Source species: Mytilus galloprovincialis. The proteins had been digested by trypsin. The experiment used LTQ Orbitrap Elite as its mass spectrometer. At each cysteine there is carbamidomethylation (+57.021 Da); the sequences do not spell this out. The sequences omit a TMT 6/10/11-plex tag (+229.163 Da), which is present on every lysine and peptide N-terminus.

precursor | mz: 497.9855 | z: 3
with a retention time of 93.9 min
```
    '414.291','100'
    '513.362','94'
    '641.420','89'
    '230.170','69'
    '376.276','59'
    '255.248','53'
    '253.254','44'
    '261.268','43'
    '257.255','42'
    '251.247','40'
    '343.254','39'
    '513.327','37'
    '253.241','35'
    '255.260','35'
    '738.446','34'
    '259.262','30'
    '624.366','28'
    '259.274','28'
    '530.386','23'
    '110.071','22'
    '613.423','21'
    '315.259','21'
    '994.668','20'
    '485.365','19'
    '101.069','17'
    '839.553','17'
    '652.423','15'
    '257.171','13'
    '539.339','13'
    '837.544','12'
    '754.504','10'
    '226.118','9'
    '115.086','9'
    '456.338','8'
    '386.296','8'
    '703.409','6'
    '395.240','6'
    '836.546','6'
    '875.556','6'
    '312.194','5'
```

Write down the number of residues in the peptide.
Number of residues: 9.

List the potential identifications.
LAVQIPQHK - 0.99

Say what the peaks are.
y1 (376.276); y2 2+ (257.171); y4 (738.446); b1 (343.254); b2 (414.291); b3 (513.362); b4 (641.420); b5 (754.504); y3-NH3 (624.366); a1 (315.259); a2 (386.296); a3 (485.365); a4 (613.423); internal-PQ (226.118); H immonium (110.071); cleaved tag (230.170)

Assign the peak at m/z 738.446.
Identity of m/z 738.446: y4 - the last 4 residues (PQHK), charge 1+.